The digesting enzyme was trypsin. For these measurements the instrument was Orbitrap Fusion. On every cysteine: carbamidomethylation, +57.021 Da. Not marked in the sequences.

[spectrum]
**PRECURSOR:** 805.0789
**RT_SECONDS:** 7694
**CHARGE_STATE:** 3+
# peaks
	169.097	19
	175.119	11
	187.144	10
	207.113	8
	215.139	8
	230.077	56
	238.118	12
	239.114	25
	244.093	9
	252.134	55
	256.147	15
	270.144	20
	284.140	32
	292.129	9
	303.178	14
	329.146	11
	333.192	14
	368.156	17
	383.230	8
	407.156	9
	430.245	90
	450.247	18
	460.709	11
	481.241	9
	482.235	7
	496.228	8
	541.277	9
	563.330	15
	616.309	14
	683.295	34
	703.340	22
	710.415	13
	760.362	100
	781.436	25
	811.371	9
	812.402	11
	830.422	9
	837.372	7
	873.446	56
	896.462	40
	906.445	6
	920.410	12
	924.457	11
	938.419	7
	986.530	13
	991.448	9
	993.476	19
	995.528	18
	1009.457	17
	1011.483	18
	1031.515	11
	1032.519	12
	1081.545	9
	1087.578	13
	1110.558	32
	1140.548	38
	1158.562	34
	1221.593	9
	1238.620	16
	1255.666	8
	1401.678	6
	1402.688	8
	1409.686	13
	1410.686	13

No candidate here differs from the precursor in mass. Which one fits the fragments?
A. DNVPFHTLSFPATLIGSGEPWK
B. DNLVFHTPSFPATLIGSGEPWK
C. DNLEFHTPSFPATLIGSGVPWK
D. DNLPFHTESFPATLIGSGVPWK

A = DNVPFHTLSFPATLIGSGEPWK. For the b and y ions, the match counts are 15 for A, 13 for B, 3 for C and 3 for D.

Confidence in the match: 0.99
Peak annotations: 169.097 int(PA), 187.144 int(TL-CO), 207.113 y3-NH3^2, 215.139 int(TL), 230.077 b2, 252.134 int(PAT-H2O), 256.147 int(PW-CO), 270.144 int(PAT), 284.140 int(PW), 329.146 b3, 333.192 y2, 383.230 int(PATL), 430.245 y3, 541.277 y4-H2O, 616.309 y5, 703.340 y6, 760.362 y7, 811.371 b7, 873.446 y8, 906.445 b8-H2O, 924.457 b8, 986.530 y9, 993.476 b9-H2O, 1011.483 b9, 1087.578 y10, 1140.548 b10-H2O, 1158.562 b10, 1255.666 y12, 1409.686 b13-H2O, 1410.686 b13-H2O+i
Likely co-fragmented peptide: THELSDPGTAYQDVDAFLFGAR [z=3] - 175.119 y1, 239.114 b2, 303.178 y3, 368.156 b3, 450.247 y4, 481.241 b4, 563.330 y5, 683.295 b6, 781.436 y7, 837.372 b8, 896.462 y8, 938.419 b9, 995.528 y9, 1009.457 b10, 1110.558 y10, 1238.620 y11, 1401.678 y12